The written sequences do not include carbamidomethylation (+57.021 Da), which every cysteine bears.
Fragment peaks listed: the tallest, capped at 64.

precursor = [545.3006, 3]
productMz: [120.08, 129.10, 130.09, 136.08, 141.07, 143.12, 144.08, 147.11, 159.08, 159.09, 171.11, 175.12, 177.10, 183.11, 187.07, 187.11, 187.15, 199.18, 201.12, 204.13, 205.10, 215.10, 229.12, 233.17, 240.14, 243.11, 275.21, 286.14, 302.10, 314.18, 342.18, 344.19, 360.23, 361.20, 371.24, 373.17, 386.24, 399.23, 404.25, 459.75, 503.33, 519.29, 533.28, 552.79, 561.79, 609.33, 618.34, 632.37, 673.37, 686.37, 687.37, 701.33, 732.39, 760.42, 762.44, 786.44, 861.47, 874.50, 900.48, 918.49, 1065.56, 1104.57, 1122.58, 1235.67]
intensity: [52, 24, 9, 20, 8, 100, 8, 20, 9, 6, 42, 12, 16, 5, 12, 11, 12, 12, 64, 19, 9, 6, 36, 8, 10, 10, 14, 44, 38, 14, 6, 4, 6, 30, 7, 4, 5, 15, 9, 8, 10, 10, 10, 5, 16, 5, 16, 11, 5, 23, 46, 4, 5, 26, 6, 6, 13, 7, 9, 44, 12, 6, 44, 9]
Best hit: AVDIIGFGTGAEVEKK, 99%
Modifications: none
Formula: C73H120N18O24
Calculated monoisotopic mass: 1632.8723 Da
Error: +4.7 ppm
Bond coverage: 13 of 15
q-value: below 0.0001
Fragment annotation:
a2: 143.12
int(DI-CO): 201.12
Imm-F: 120.08
y9: 918.49
y11: 1122.58
b3: 286.14
b2: 171.11
int(DI): 229.12
y7: 760.42
y1-H2O: 129.10
y1: 147.11
int(GF-CO): 177.10
y11^2+: 561.79
y12^2+: 618.34
b4: 399.23
y2: 275.21
y8: 861.47
y10: 1065.56
int(VD-CO): 187.11
y5: 632.37
y4: 503.33
y10^2+: 533.28
int(GF): 205.10
int(GT): 159.08
y12: 1235.67
y1-NH3: 130.09
y3: 404.25
y9-H2O: 900.48
y9^2+: 459.75
int(GT-H2O): 141.07
y11-H2O: 1104.57
int(VD): 215.10
y3-H2O: 386.24
y11-H2O^2+: 552.79
y12-H2O^2+: 609.33

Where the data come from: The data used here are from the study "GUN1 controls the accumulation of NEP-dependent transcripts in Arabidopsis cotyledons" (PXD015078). The sample was prepared from Arabidopsis thaliana. Soluble protein extracts from 6-day-old seedlings grown on plates with or without the plastid translation inhibitor lincomycin were analysed by DDA proteomics to find chloroplast transit peptide fragments. Wild type and gun1 mutants were compared; the runs here are wild type (Col-0) only. Soluble proteins from ground 6 DAS seedlings in HEPES buffer, short SDS-PAGE, in-gel trypsin digestion; nanoLC on a 40 cm C18 column, 60 min gradient, Q Exactive HF DDA (top 30). Conditions of this sample: strain: Col-0; genotype: wild type; material: seedlings (cotyledons); treatment: none (no lincomycin); time: 6 days after sowing; extract: soluble protein fraction. Digestion enzyme: trypsin.